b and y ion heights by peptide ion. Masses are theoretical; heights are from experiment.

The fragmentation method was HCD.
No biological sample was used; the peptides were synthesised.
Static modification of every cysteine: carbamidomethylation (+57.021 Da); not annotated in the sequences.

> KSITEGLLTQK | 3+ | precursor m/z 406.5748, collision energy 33
147.113 56 y1+
216.134 6 b2+
245.155 9 y4++
275.171 16 y2+
329.218 12 b3+
376.219 72 y3+
430.266 12 b4+
489.303 100 y4+
559.309 9 b5+
602.387 9 y5+
616.330 47 b6+
659.409 16 y6+
729.414 16 b7+

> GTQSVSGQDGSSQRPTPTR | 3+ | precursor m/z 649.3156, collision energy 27
159.076 2 b2+
287.135 2 b3+
374.167 4 b4+
473.235 3 b5+
543.786 10 y10++
560.267 1 b6+
601.300 5 y11++
665.329 3 y12++
693.840 26 y13++
737.356 100 y14++
786.890 20 y15++
830.406 40 y16++
886.414 3 b18++
894.435 6 y17++

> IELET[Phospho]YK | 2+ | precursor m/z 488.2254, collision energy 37
147.113 52 y1+
243.134 100 b2+
310.176 82 y2+
356.218 3 b3+
491.190 2 y3+
620.233 4 y4+
733.317 21 y5+
862.359 7 y6+

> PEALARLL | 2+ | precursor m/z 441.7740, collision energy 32
132.102 3 y1+
227.103 29 b2+
245.186 2 y2+
298.140 13 b3+
319.685 4 b6++
376.227 1 b7++
401.287 3 y3+
411.224 1 b4+
472.324 19 y4+
585.408 22 y5+
656.445 100 y6+
785.488 87 y7+

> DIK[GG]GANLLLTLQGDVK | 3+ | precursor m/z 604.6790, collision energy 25
147.113 5 y1+
229.118 8 b2+
246.181 11 y2+
300.161 1 b5++
330.190 3 y6++
357.182 2 b6++
361.208 2 y3+
380.714 8 y7++
413.725 21 b7++
418.230 20 y4+
437.256 14 y8++
470.267 19 b8++
471.256 11 b3+
493.798 3 y9++
526.809 7 b9++
528.278 4 b4+
546.288 35 y5+
577.332 8 b10++
633.874 1 b11++
659.372 39 y6+
713.358 16 b6+
760.420 99 y7+
792.459 14 y14++
826.442 63 b7+
873.504 100 y8+
939.526 37 b8+
986.588 12 y9+
1052.610 8 b9+
1153.658 4 b10+

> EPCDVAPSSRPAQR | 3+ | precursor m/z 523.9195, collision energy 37
175.119 14 y1+
227.103 2 b2+
357.704 2 y6++
401.220 4 y7++
449.746 66 y8++
471.267 15 y4+
485.265 100 y9++
534.799 62 y10++
592.313 51 y11++
672.328 45 y12++
720.854 1 y13++
898.485 4 y8+

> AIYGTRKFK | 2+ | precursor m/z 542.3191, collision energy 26
147.113 13 y1+
185.128 25 b2+
294.181 7 y2+
348.192 2 b3+
368.727 4 y6++
422.276 2 y3+
450.259 82 y7++
469.266 13 b8++
506.801 16 y8++
662.362 2 b6+
679.425 4 y5+
736.446 39 y6+
790.457 15 b7+
899.510 100 y7+
937.525 17 b8+